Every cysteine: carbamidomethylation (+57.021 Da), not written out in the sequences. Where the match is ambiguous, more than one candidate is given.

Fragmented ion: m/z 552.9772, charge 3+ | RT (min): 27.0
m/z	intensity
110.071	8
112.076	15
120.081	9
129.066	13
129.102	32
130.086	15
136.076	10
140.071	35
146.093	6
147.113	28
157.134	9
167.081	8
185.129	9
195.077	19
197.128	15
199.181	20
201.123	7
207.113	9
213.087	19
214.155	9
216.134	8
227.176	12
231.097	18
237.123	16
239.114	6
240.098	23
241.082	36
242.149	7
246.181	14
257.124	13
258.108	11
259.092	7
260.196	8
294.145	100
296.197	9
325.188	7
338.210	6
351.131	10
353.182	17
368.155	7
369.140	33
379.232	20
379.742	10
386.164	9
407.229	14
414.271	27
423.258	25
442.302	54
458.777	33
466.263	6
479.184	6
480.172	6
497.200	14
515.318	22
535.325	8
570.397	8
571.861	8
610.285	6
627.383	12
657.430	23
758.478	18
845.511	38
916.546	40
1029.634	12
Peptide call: EEQQLLASTSKPVVK
Est. probability: 0.99
Also possible: none
Chemical formula: C72H125N19O25; Explained intensity: 62%; Bonds covered: 11 of 14; Order not fixed by the main ion series: P12-V13
Interpreted peaks:
ion	m/z
y4	442.302
y9	916.546
y8	845.511
b2-H2O	241.082
b3-H2O	369.140
y9++	458.777
y1-H2O	129.102
y1	147.113
y8++	423.258
y6	657.430
EQ-H2O internal	240.098
y10++	515.318
LL-CO internal	199.181
y7	758.478
a2	231.097
y1-NH3	130.086
PV internal	197.128
y2	246.181
b4-H2O	497.200
QQ internal	257.124
LL internal	227.176
y10	1029.634
y12-NH3++	627.383
EQ internal	258.108
y7++	379.742
EQQ internal	386.164
LA internal	185.129
LA-CO internal	157.134
PVV internal	296.197
QL-CO internal	214.155
SK internal	216.134
y11++	571.861
y5	570.397
QL internal	242.149
b2	259.092
EQQ-H2O internal	368.155
b5-H2O	610.285

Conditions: Sample details: run type: standard. Fragmented by HCD. Origin: chemical peptide synthesis.